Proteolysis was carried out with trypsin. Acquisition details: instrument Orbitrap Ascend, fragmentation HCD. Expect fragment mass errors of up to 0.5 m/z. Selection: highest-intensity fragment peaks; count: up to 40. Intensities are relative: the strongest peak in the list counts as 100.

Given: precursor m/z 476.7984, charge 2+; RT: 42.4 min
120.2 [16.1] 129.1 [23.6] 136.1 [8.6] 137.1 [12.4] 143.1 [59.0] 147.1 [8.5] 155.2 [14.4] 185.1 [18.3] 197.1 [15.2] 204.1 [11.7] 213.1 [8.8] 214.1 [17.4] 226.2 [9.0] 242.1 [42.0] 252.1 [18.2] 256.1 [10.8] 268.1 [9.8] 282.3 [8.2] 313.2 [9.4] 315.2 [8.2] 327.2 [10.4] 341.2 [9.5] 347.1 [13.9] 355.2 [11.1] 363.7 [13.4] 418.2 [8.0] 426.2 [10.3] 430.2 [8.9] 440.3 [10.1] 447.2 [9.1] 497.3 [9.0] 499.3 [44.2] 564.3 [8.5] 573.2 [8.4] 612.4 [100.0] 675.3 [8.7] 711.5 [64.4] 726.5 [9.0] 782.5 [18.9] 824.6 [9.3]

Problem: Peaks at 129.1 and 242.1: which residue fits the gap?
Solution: It works out to 113.0, which fits leucine or isoleucine (L/I) (residue mass 113.1).

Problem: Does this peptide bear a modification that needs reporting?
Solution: Yes, record a heavy SILAC label on K10.

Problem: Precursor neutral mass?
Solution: Take the m/z, subtract 1.00728, multiply what remains by 2, and you get 951.582 Da.

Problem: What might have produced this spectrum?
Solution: GALVLGSSLK(+8) (99%)

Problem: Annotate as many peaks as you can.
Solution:
612.4  y6+
711.5  y7+
499.3  y5+
242.1  b3+
129.1  b2+
214.1  a3+
155.2  y1+
137.1  y1-H2O+
355.2  y3+
341.2  b4+
313.2  a4+
824.6  y8+

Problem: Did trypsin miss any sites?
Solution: Missed sites: 0.

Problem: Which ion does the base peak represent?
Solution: Peak at m/z 612.4, assigned y6+: the last 6 residues (LGSSLK), charge 1+.

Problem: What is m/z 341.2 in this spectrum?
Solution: Ion: b4+. m/z: 341.2. Corresponds to the first 4 residues (GALV), charge 1+.

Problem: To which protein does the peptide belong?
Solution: Glycogenin-1 (GYG1, P46976), residues 18 to 27.